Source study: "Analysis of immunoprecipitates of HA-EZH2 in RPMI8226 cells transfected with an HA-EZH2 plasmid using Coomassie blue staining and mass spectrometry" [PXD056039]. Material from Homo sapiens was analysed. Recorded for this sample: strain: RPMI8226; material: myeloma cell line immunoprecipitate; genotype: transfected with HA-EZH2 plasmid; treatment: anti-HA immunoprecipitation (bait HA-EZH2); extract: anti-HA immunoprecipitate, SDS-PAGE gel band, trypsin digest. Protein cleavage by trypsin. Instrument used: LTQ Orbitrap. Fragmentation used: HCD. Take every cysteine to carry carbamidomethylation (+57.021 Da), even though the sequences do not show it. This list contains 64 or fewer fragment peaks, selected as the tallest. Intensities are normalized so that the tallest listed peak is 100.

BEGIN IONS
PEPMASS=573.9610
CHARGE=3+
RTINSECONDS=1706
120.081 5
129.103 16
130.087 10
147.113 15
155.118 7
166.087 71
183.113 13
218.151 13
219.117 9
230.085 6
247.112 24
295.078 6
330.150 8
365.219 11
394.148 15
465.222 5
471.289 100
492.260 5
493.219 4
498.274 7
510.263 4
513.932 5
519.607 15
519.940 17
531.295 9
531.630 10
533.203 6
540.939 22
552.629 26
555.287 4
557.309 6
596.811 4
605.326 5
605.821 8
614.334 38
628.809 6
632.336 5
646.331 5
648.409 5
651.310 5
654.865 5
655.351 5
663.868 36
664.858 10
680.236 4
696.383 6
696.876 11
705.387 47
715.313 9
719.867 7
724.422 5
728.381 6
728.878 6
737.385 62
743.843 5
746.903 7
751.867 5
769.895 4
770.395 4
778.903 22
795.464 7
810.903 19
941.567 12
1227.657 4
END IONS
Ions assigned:
147.113	y1
218.151	y2
365.219	y3
183.113	y3++
648.409	y6
941.567	y8
471.289	y8++
557.309	y10++
1227.657	y11
614.334	y11++
663.868	y12++
737.385	y13++
810.903	y14++
540.939	y14+++
247.112	b2
394.148	b3
493.219	b4
751.867	b13++
129.103	y1-H2O
130.087	y1-NH3
605.326	y11-H2O++
605.821	y11-NH3++
654.865	y12-H2O++
655.351	y12-NH3++
705.387	y13-CH4SO++
728.381	y13-H2O++
728.878	y13-NH3++
778.903	y14-CH4SO++
330.150	b3-CH4SO
715.313	b7-CH4SO
219.117	a2
465.222	a4
552.629	precursor-CH4SO+++
295.078	int. M(ox)M(ox)
120.081	immonium F
Proposed peptide: VM(ox)M(ox)VNGDHRIGIFAK (99%)
Modified residues: oxidation on M2 and oxidation on M3
Explained intensity: 70%
Bonds covered: 10 of 14
Observed mass: 1718.861 Da
Residues the ladder does not order: G6-D7, H8-R9, I10-I12